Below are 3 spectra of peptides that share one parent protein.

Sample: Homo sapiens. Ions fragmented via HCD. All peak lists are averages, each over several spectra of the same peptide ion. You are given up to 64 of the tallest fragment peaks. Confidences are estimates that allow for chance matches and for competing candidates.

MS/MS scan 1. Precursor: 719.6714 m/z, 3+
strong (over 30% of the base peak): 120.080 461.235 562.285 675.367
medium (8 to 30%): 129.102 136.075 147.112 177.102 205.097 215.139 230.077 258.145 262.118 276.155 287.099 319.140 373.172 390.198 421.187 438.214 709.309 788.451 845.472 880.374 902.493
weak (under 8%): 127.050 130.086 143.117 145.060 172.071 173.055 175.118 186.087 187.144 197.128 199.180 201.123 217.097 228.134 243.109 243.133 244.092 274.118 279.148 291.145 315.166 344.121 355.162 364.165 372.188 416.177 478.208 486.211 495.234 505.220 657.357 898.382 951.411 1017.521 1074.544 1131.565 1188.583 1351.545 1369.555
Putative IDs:
1) GFGGFGGFGGGAGGGDGGILTANEK: confident, 99%
Peak annotations: 120.08 immonium F, 129.10 y1-H2O, 130.09 y1-NH3, 145.06 int GD-CO, 147.11 y1, 172.07 int GGG, 173.06 int GD, 177.10 a2, 186.09 int AN, 187.14 int LT-CO, 197.13 int LT-H2O, 205.10 b2, 215.14 int LT, 228.13 int GGI, 230.08 int GGD, 243.11 int GGGA, 244.09 int NE, 258.15 y2-H2O, 262.12 b3, 276.16 y2, 287.10 int GGGD, 291.15 a4, 319.14 b4, 372.19 y3-H2O, 373.17 y3-NH3, 390.20 y3, 416.18 int TANE, 461.24 y4, 505.22 b6-H2O, 562.29 y5, 657.36 y6-H2O, 675.37 y6, 709.31 b8-H2O, 788.45 y7, 845.47 y8, 880.37 b11-H2O, 898.38 b11, 902.49 y9, 951.41 b12-H2O, 1017.52 y10, 1074.54 y11, 1131.57 y12, 1188.58 y13, 1351.55 b18-H2O, 1369.56 b18

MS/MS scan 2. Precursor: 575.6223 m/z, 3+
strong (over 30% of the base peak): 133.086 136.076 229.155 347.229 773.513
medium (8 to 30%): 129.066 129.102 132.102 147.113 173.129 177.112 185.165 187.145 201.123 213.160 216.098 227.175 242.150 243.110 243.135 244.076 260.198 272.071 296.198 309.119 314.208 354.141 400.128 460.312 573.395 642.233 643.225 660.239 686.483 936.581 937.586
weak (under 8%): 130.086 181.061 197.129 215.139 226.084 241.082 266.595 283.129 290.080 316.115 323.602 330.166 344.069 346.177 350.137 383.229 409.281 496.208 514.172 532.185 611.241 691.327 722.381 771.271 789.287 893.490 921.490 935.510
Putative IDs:
1) EC[+57.0215]QNQEYSLLLSIK: confident, 99%
Peak annotations: 129.10 y1-H2O, 130.09 y1-NH3, 136.08 immonium Y, 147.11 y1, 173.13 int SL-CO, 201.12 int SL, 227.18 int LL, 243.11 int QN, 260.20 y2, 272.07 b2-H2O, 290.08 b2, 296.20 int SLL-H2O, 314.21 int SLL, 347.23 y3, 400.13 b3-H2O, 460.31 y4, 514.17 b4-H2O, 532.19 b4, 573.40 y5, 642.23 b5-H2O, 643.23 b5-NH3, 660.24 b5, 686.48 y6, 771.27 b6-H2O, 773.51 y7, 789.29 b6, 936.58 y8, 937.59 y8 iso1

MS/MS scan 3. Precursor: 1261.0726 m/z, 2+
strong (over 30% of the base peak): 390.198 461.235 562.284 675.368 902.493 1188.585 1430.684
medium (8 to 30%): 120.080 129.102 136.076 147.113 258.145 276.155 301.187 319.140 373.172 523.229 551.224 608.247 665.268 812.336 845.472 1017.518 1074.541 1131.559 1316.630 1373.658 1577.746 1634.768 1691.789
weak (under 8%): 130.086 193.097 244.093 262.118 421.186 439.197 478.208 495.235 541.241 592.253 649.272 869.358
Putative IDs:
1) GYGSGFGGFGGFGGGAGGGDGGILTANEK: confident, 99%
Peak annotations: 120.08 immonium F, 129.10 y1-H2O, 130.09 y1-NH3, 136.08 immonium Y, 147.11 y1, 193.10 a2, 244.09 int NE, 258.15 y2-H2O, 262.12 int GFG, 276.16 y2, 319.14 int GFGG, 373.17 y3-NH3, 390.20 y3, 461.24 y4, 551.22 b6-H2O, 562.28 y5, 608.25 b7-H2O, 665.27 b8-H2O, 675.37 y6, 812.34 b9-H2O, 845.47 y8, 869.36 b10-H2O, 902.49 y9, 1017.52 y10, 1074.54 y11, 1131.56 y12, 1188.59 y13, 1316.63 y15, 1373.66 y16, 1430.68 y17, 1577.75 y18, 1634.77 y19, 1691.79 y20

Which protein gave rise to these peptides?
Keratin, type I cytoskeletal 9 (KRT9, P35527).

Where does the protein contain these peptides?
GYGSGFGGFGGFGGGAGGGDGGILTANEK (126-154), GFGGFGGFGGGAGGGDGGILTANEK (130-154), ECQNQEYSLLLSIK (431-444).

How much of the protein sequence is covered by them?
In residues: 43 of 623, or 7%.